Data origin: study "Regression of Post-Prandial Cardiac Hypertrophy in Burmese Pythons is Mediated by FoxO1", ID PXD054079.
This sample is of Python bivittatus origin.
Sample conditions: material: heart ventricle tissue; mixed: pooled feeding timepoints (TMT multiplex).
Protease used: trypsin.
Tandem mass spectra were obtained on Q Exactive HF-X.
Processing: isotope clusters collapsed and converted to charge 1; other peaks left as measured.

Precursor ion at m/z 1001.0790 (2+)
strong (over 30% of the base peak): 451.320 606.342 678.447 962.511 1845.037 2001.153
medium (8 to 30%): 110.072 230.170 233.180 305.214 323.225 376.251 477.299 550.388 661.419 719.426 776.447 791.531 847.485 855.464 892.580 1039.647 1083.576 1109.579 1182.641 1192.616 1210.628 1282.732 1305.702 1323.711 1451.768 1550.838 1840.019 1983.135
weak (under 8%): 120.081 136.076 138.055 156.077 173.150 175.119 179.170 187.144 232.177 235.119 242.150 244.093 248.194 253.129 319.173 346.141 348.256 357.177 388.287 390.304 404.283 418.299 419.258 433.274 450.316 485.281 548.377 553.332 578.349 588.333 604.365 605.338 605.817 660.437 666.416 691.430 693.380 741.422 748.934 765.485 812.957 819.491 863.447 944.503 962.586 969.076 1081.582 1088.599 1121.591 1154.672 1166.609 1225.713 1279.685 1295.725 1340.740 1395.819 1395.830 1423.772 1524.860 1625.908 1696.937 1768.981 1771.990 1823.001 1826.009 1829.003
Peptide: [TMTpro]-ATEIGADFTIQVK[TMTpro] - almost certain
Elemental formula: C78[13C]14H151N17[15N]4O27
Monoisotopic mass: 2000.1439 Da
Mass error: -0.2 ppm
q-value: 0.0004
Protein match: Sorbitol dehydrogenase (SORD, A0A9F5MXA2)
Position in protein: 221-233
Protein's organism: Python bivittatus
Precursor neutral mass: 2000.143 Da
Order not fixed by the main ion series: none
Marked peaks: 2001.153 p; 451.320 y1; 606.342 b3; 962.511 b7; 678.447 y3; 719.426 b4; 550.388 y2; 376.251 b1; 1210.628 b9; 305.214 cleaved tag; 1282.732 y9; 1039.647 y6; 1192.616 b9-H2O; 1109.579 b8; 1451.768 b11; 1323.711 b10; 847.485 b6; 776.447 b5; 477.299 b2; 1550.838 b12; 661.419 y3-NH3; 1305.702 b10-H2O; 892.580 y5; 791.531 y4; 1395.819 y10; 1154.672 y7; 691.430 a4; 120.081 imm. F; 348.256 a1; 1625.908 y12; 578.349 a3; 660.437 y3-H2O; 1225.713 y8; 1524.860 y11; 1081.582 a8; 1423.772 a11; 819.491 a6; 244.093 int GAD; 588.333 b3-H2O; 944.503 b7-H2O; 357.177 int IGAD; 242.150 int IQ